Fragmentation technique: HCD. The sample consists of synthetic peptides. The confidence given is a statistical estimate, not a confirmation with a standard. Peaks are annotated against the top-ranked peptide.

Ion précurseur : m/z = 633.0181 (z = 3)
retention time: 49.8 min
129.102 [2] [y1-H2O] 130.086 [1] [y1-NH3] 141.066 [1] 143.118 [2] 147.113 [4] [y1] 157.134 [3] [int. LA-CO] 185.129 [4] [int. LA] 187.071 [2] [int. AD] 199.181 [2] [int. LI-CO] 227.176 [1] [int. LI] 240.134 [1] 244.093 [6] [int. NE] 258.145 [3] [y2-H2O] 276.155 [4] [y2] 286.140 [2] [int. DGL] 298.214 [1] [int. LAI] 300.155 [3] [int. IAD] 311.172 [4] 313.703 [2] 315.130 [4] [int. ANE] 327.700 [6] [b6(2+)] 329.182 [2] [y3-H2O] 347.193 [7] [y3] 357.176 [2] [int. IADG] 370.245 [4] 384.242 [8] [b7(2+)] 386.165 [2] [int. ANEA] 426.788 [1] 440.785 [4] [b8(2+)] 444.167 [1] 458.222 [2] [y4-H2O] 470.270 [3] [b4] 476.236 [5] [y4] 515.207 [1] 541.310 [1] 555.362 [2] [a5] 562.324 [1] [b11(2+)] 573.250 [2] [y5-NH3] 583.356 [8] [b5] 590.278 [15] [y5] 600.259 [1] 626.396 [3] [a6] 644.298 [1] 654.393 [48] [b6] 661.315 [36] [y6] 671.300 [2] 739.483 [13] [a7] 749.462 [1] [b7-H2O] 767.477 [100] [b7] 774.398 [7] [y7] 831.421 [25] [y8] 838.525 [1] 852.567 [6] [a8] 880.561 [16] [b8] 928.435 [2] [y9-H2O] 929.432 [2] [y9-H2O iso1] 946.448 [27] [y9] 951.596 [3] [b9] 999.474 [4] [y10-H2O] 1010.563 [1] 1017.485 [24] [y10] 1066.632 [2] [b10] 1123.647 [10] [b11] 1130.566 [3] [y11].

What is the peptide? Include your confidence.
ERLAIALIADGLANEAEK
Assignment confidence: 99%

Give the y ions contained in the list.
y1, y2, y3, y4, y5, y6, y7, y8, y9, y10 and y11.